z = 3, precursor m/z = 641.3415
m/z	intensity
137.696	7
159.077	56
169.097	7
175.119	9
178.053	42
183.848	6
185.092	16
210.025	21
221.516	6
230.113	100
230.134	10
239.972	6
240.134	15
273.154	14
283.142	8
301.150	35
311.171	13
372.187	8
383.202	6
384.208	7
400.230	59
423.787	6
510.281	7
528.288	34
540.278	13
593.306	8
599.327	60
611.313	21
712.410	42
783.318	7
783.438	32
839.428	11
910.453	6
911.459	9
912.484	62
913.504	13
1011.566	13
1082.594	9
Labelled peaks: 175.119 = y1 +R, 400.230 = y3 +PQ, 528.288 = y4 +Q, 599.327 = y5 +A, 712.410 = y6 +I, 783.438 = y7 +A, 912.484 = y8 +E, 1011.566 = y9 +V, 1082.594 = y10 +A, 159.077 = b2 +SA, 230.113 = b3 +A, 301.150 = b4 +A, 540.278 = b7 +PAA, 611.313 = b8 +A, 911.459 = b11 +TQA, 383.202 = y3-NH3, 510.281 = y4-H2O, 283.142 = b4-H2O, 593.306 = b8-H2O, 273.154 = a4, 169.097 = int AP, 240.134 = int AAP, 311.171 = int AAAP, 372.187 = int AATQ
Sequence: SAAAPAAATQAVEAIAQPQR
Probability: 99%
Competing matches: none close
Elemental formula: C81H136N26O28
Theoretical neutral mass: 1921.0017 Da
Precursor error: +0.5 ppm
Share of listed intensity explained: 80%
From protein: Uncharacterized protein (CHLRE_12g558000v5, A8JGX6)
Protein positions: 103-122
Protein's organism: Chlamydomonas reinhardtii

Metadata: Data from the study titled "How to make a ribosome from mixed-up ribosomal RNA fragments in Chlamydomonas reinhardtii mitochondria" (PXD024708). The sample derives from Chlamydomonas reinhardtii. Digestion protease: trypsin. Instrument used: Q Exactive.